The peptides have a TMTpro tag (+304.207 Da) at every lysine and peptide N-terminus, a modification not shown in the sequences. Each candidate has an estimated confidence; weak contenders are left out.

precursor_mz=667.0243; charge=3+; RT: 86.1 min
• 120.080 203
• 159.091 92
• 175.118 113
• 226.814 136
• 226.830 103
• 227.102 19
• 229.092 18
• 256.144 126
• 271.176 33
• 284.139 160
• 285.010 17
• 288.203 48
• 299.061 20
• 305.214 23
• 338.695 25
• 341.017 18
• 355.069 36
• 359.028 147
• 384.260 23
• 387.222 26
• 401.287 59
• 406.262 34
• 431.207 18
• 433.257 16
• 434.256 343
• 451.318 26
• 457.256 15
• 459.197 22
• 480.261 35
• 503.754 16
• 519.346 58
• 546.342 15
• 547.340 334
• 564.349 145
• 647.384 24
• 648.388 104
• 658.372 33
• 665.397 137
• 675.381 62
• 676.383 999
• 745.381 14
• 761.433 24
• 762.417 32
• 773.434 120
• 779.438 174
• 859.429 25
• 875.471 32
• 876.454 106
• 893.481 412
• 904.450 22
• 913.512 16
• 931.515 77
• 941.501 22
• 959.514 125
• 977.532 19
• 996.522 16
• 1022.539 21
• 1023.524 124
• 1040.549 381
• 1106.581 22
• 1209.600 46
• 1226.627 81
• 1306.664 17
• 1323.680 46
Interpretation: EIEPWFNNTYILR, 0.99
Modifications: only the fixed ones
Precursor mass error: -1.2 ppm
Bond coverage: 12 of 12
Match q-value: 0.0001
Precursor neutral mass: 1998.051 Da
Order taken from the database: none
Peak annotations:
  120.080 immonium F
  159.091 immonium W
  175.118 y1
  227.102 EP internal
  229.092 NN internal
  256.144 PW-CO internal
  271.176 y2-NH3
  284.139 PW internal
  288.203 y2
  305.214 intact tag
  384.260 y3-NH3
  401.287 y3
  406.262 a1
  431.207 PWF internal
  434.256 b1
  519.346 a2
  546.342 y4-H2O
  547.340 b2
  564.349 y4
  647.384 y5-H2O
  648.388 a3
  658.372 b3-H2O
  665.397 y5
  676.383 b3
  761.433 y6-H2O
  762.417 y6-NH3
  773.434 b4
  779.438 y6
  875.471 y7-H2O
  876.454 y7-NH3
  893.481 y7
  931.515 a5
  941.501 b5-H2O
  959.514 b5
  1022.539 y8-H2O
  1023.524 y8-NH3
  1040.549 y8
  1106.581 b6
  1209.600 y9-NH3
  1226.627 y9
  1306.664 y10-NH3
  1323.680 y10

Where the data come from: Digestion enzyme: trypsin. Source instrument: Orbitrap Fusion Lumos.